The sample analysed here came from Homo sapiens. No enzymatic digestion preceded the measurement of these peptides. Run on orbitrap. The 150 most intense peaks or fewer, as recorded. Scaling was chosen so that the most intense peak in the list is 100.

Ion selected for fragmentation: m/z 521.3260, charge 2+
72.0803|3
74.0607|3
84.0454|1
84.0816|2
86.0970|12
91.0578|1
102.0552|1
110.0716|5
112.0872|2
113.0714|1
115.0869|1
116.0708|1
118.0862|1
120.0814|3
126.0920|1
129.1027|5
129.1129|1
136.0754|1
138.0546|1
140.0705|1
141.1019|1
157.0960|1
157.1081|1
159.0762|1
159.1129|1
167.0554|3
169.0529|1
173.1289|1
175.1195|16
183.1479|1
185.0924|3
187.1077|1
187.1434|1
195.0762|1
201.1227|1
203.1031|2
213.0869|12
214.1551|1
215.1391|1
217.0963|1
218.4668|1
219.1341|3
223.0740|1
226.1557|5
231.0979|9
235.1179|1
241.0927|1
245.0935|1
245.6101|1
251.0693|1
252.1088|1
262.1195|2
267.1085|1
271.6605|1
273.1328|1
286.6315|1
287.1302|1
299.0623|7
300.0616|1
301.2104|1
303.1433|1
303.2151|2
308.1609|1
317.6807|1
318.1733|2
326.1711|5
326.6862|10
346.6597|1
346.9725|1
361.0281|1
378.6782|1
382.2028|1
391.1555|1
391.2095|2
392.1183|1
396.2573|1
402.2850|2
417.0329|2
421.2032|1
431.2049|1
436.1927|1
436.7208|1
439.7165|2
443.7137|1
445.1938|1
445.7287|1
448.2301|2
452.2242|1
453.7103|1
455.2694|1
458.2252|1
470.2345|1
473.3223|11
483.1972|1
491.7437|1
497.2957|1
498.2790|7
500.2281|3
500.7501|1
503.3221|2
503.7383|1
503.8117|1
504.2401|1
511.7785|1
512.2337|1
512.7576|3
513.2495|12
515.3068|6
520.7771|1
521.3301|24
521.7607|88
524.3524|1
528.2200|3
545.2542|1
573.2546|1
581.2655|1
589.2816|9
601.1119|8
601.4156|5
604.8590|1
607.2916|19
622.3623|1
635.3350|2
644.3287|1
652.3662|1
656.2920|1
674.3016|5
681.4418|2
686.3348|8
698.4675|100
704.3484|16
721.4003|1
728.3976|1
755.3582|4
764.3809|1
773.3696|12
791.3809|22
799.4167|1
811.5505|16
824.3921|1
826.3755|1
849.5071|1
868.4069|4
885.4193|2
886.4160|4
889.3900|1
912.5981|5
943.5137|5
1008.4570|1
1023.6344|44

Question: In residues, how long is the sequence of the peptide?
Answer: 9 amino acid residues.

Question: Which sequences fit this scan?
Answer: ETLPKAVKR - almost certain, 99%

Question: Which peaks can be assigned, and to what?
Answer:
698.4675 y6+
811.5505 y7+
175.1195 y1+
86.0970 imm. L/I
213.0869 b2-H2O+
473.3223 y4+
231.0979 b2+
326.1711 b3-H2O+
601.4156 y5+
226.1557 int PK
912.5981 y8+
74.0607 imm. T
72.0803 imm. V
203.1031 a2+
112.0872 imm. R-NH3
402.2850 y3+
84.0816 imm. K-NH3
303.2151 y2+
681.4418 y6-NH3+
524.3524 int PKAVK
301.2104 y5++
187.1434 int TL-CO
102.0552 a1+
157.1081 y1-H2O+
215.1391 int TL
849.5071 b8-H2O+
84.0454 imm. E-H2O
622.3623 b6-H2O+
129.1129 imm. R

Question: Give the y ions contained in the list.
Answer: y1, y2, y3, y4, y5, y6, y7 and y8.

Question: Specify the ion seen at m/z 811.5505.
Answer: m/z 811.5505: y7+, the last 7 residues (LPKAVKR), charge 1+.

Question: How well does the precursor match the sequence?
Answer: A theoretical m/z of 521.3244 puts the error at +3.1 ppm.